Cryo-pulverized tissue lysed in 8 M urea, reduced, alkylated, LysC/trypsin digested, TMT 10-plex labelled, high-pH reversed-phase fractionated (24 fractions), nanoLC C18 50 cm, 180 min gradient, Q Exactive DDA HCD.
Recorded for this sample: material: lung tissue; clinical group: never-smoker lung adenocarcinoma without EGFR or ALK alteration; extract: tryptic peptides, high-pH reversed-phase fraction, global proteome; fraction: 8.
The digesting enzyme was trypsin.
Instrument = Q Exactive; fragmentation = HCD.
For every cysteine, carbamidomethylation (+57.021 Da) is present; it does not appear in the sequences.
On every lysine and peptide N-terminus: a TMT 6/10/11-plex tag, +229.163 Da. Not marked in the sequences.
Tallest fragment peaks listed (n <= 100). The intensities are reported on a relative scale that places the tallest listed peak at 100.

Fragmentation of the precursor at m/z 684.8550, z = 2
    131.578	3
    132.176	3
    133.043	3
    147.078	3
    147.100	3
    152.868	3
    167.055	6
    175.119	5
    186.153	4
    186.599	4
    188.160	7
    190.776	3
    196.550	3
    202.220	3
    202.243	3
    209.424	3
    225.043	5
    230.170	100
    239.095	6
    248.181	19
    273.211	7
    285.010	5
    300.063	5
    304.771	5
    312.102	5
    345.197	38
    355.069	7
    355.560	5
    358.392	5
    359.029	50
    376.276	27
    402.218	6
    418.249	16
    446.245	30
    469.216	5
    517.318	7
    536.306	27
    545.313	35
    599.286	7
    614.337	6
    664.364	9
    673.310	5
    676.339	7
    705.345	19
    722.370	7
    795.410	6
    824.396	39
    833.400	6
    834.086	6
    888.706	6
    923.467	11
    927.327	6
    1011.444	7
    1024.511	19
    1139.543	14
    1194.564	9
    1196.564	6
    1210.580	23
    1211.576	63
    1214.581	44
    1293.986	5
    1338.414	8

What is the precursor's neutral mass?
(m/z − 1.00728) × 2 = 1367.695 Da.

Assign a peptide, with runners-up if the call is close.
DTVCQCK [confident, 99%]

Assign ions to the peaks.
133.04	imm(C(cam))
230.17	cleaved tag
345.20	b1
376.28	y1
418.25	a2
446.25	b2
517.32	a3
536.31	y2
545.31	b3
664.36	y3
676.34	precursor-NH3^2
705.35	b4
824.40	y4
833.40	b5
923.47	y5
1024.51	y6

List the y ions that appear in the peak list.
y1, y2, y3, y4, y5 and y6.